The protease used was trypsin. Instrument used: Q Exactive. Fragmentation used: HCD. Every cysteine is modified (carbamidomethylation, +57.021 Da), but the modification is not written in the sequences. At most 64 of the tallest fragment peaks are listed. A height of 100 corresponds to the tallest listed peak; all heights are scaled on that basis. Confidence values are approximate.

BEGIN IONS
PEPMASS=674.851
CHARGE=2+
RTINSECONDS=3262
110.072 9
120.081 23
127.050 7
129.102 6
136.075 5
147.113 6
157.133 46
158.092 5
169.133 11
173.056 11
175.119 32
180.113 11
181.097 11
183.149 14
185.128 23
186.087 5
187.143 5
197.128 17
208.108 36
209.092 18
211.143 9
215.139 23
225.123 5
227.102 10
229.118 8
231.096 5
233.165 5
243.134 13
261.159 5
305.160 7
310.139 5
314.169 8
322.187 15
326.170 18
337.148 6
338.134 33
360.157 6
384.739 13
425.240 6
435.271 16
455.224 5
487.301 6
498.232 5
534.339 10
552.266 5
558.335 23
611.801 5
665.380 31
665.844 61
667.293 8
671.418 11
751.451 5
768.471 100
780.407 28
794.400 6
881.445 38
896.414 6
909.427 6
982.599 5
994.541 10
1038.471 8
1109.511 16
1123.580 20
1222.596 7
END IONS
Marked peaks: y1 +R 175.119, y2 +F 322.187, y3 +I 435.271, y4 +V 534.339, y5 +M 665.380, y6 +D 780.407, y8 +LT 994.541, y9 +E 1123.580, y1-17 158.092, y2-17 305.160, b2-18 208.108, b2-17 209.092, b3-18 337.148, b3-17 338.134, b5-17 552.266, b6-17 667.293, b8-18 896.414, p-18(2+) 665.844, LT-28 internal 187.143, LT-18 internal 197.128, LT internal 215.139, EL-18 internal 225.123, PE internal 227.102, IF-28 internal 233.165, EL internal 243.134, IF internal 261.159, Imm-F 120.081
Peptide call: QPELTDMVIFR
Reliability: firm
Chemical formula: C60H97N15O18S
Calculated mass: 1347.6857 Da
Matched intensity: 48%
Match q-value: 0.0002
Neutral mass: 1347.687 Da
Order not fixed by the main ion series: Q1-P2, L4-T5